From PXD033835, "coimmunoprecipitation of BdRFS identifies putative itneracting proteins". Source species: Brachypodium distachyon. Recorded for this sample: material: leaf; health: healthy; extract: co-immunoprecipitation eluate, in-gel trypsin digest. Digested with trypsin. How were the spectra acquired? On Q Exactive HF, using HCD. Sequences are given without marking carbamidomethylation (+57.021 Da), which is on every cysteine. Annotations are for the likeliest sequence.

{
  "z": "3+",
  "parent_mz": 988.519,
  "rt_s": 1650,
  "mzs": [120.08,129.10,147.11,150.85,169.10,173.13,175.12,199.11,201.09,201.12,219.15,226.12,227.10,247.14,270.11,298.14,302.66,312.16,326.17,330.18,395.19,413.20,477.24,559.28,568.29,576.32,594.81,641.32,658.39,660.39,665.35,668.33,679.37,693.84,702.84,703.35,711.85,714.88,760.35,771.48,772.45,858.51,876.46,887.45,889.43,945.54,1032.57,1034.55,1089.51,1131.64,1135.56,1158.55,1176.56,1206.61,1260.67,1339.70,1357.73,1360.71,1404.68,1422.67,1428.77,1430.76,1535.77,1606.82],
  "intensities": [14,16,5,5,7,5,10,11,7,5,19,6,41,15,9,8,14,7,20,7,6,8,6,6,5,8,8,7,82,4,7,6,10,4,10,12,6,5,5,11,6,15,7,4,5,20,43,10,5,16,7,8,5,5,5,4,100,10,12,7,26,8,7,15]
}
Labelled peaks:
mz,ion
1357.73,y13+
658.39,y6+
1032.57,y10+
227.10,PE internal
1428.77,y14+
326.17,PEV internal
945.54,y9+
219.15,a2+
1131.64,y11+
247.14,b2+
858.51,y8+
1606.82,b16+
120.08,immonium F
703.35,b14-NH3++
1404.68,b14-H2O+
771.48,y7+
199.11,PE-CO internal
702.84,b14-H2O++
1034.55,b10+
175.12,y1+
679.37,y13++
576.32,b6+
413.20,PEVS internal
298.14,APE internal
594.81,b12-H2O++
1135.56,b11+
1535.77,b15+
1422.67,b14+
201.09,AE internal
312.16,PVD internal
169.10,AP internal
330.18,SGGK internal
559.28,b6-NH3+
772.45,b8+
668.33,b13++
711.85,b14++
173.13,SI-CO internal
201.12,SI internal
568.29,b11++
1260.67,y12+
1206.61,b12+
714.88,y14++
1339.70,y13-H2O+
887.45,b9+
Leading candidate: VFSGGKPVDFTAESIAPEVSSSIPSSLVR (0.99)
Mods: none
Calculated mass: 2962.5288 Da
Intensity explained: 82%
Bond coverage: 19 of 28
Observed mass: 2962.535 Da
Order not fixed by the main ion series: V1-F2, S3-K6, P7-V8, P24-V28